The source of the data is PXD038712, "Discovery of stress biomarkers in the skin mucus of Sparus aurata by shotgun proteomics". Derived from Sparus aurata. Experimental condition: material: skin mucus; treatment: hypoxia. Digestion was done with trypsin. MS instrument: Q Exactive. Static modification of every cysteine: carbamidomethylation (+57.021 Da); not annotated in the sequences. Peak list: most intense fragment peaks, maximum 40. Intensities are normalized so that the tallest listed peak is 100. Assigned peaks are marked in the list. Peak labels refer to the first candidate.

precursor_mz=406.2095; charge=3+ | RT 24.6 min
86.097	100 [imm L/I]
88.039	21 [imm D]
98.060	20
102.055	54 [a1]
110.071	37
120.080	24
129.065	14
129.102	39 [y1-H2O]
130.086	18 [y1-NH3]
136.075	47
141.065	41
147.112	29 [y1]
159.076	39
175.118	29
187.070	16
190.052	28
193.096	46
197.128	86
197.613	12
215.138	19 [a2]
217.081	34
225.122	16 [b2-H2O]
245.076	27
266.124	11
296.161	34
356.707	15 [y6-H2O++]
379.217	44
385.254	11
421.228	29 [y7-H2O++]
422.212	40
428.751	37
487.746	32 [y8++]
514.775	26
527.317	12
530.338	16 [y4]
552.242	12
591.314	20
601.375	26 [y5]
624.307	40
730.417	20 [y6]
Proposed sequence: ELDEEANLRK, 0.99
Molecular formula: C50H85N15O20 | Error: -2.3 ppm | Matched intensity: 36% | Backbone bonds with an ion: 5 of 9 | Source protein: Rho-associated protein kinase (ROCK1, A0A671XTD3) | Order not shown by the fragments: E1-L2, D3-E4, N7-R9